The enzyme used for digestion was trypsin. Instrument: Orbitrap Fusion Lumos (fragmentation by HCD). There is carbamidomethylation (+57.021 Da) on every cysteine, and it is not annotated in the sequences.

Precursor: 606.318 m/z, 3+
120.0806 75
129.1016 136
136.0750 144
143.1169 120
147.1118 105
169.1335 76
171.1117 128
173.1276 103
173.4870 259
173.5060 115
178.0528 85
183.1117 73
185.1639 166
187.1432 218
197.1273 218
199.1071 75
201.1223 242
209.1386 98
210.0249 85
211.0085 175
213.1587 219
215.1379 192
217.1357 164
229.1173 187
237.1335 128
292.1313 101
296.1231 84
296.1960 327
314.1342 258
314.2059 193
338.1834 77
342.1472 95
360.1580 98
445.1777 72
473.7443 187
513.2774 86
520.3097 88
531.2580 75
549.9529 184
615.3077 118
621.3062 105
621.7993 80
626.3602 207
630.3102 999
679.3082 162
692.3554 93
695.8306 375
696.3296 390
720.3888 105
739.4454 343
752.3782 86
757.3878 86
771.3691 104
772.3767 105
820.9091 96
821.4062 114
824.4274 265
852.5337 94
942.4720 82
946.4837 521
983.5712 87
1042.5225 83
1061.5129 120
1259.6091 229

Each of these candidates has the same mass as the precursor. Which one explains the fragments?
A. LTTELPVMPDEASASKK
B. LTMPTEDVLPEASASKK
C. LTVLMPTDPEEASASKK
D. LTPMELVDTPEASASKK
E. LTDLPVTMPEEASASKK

Best fit: C

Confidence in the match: 99%
Peaks accounted for: 129.1016 (y1-H2O); 147.1118 (y1); 187.1432 (a2); 197.1273 (b2-H2O); 215.1379 (b2); 296.1231 (internal-PTD-H2O); 296.1960 (b3-H2O); 314.1342 (internal-PTD); 314.2059 (b3); 445.1777 (internal-MPTD); 473.7443 (y9++); 520.3097 (y5); 531.2580 (y10++); 621.3062 (y12-H2O++); 621.7993 (y12-NH3++); 630.3102 (y12++); 695.8306 (y13++); 696.3296 (y13++ isotope); 720.3888 (y7); 752.3782 (y14++); 946.4837 (y9); 1061.5129 (y10); 1259.6091 (y12)